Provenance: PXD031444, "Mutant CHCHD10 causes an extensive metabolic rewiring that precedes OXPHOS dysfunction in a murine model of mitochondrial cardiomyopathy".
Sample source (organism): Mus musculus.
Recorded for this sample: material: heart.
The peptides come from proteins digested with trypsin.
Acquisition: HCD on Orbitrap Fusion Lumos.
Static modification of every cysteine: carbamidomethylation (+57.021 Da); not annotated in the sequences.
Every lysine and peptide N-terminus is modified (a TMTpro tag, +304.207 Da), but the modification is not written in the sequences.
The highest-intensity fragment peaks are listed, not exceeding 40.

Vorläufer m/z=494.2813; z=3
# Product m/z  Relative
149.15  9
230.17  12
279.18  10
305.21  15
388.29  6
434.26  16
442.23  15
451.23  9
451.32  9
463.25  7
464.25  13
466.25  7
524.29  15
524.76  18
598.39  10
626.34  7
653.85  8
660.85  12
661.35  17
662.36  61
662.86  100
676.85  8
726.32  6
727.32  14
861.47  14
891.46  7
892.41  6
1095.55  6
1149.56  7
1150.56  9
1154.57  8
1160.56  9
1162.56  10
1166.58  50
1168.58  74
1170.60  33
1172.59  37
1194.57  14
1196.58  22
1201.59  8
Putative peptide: EIAQDFK with a sodium ion in place of a proton (+21.982 Da); the site is not settled (prob. 35%) or none of these (prob. 65%)
Ions assigned:
m/z 451.32: y(1) +K
m/z 598.39: y(2) +F
m/z 524.29: y(6) 2+
m/z 434.26: b(1) +E
m/z 305.21: whole tag